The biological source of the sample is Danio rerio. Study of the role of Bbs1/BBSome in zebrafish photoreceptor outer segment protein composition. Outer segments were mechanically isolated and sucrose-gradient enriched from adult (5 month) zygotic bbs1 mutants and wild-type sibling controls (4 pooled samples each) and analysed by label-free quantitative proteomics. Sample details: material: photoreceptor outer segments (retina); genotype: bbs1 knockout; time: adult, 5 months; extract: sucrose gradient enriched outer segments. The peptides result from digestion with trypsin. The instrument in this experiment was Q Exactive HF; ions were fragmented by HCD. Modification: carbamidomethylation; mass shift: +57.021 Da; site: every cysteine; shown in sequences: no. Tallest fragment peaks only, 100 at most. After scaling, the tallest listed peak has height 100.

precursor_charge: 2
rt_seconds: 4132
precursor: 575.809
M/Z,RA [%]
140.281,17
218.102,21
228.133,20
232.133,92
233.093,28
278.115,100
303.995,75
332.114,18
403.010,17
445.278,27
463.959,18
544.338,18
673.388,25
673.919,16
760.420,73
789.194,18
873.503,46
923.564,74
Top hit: YNLSEVLQGK
Conf.: firm
Mods: none; Explained intensity: 41%; Cleavages seen: 4 of 9; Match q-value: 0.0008; Source protein: Aspartyl/asparaginyl beta-hydroxylase isoform X1 (asph, A0A8M2BAF4); Position in protein: 75-84; Protein's organism: Danio rerio; Precursor neutral mass: 1149.603 Da
Marked peaks:
| m/z | ion |
|---|---|
| 278.115 | b2 |
| 760.420 | y7 |
| 873.503 | y8 |
| 445.278 | y4 |
| 673.388 | y6 |
| 228.133 | int(NL) |